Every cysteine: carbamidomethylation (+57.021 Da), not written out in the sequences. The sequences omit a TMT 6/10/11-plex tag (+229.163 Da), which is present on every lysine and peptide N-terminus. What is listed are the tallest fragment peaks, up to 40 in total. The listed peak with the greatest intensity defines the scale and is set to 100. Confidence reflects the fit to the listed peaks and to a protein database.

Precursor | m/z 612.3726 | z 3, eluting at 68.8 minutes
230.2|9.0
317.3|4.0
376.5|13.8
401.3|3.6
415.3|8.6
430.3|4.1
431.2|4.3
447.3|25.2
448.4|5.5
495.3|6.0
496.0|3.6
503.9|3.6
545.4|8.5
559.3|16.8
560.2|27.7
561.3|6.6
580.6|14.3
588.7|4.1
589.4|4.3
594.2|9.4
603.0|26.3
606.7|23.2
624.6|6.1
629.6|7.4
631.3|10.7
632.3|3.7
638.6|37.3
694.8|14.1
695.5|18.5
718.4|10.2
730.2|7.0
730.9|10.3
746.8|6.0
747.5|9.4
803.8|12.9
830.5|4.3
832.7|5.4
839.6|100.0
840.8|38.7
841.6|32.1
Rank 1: LKECQSALAK (confident)
PTMs: only the fixed ones
Precursor mass error: +0.3 ppm
Explained intensity: 41%
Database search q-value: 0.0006
Taxon: Paratrimastix pyriformis
Fragment matches: 638.6 -> b7(2+); 560.2 -> y3; 603.0 -> b6(2+); 447.3 -> y2; 606.7 -> precursor-H2O(3+); 559.3 -> b5(2+) or y8-H2O(2+); 694.8 -> b8(2+); 376.5 -> y1; 631.3 -> y4; 718.4 -> y5; 561.3 -> y3 iso1; 746.8 -> y9(2+); 448.4 -> y2 iso1; 430.3 -> y2-NH3; 632.3 -> y4 iso1; 503.9 -> y7(2+)

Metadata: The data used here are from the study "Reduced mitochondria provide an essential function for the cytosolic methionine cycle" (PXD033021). Biological source: Paratrimastix pyriformis. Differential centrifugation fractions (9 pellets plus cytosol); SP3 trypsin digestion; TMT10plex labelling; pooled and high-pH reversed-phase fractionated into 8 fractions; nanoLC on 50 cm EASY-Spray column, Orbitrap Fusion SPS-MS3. Sample conditions: material: cells; tmt channels: differential centrifugation subcellular fractions (LOPIT). Digestion enzyme: trypsin. The measurements used Orbitrap Fusion as the mass spectrometer and CID for fragmentation. Fragment masses are of low resolution, good to about 0.5 m/z.